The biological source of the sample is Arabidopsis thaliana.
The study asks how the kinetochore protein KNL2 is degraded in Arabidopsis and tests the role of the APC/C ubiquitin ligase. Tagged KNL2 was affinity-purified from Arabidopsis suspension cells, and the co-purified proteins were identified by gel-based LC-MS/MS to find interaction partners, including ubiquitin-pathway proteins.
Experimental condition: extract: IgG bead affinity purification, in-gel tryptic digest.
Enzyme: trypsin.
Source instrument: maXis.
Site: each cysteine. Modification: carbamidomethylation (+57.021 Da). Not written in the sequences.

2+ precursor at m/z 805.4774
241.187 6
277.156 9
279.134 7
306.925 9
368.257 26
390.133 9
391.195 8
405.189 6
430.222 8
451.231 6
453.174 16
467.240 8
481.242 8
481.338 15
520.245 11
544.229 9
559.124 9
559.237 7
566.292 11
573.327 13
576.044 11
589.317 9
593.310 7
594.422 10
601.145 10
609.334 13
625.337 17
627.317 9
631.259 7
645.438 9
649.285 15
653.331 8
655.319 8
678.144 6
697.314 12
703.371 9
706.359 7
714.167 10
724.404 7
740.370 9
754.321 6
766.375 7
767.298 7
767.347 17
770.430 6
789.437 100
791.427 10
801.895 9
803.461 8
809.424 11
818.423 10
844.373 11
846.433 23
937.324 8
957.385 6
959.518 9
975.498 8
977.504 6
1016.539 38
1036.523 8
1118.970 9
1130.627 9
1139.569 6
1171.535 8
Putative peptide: [+42.0106]-LVLILGLADELAATR
Probability: 35%
Peak identities: 1016.539 = y10; 368.257 = b3; 846.433 = y8; 481.338 = b4; 594.422 = b5; 959.518 = y9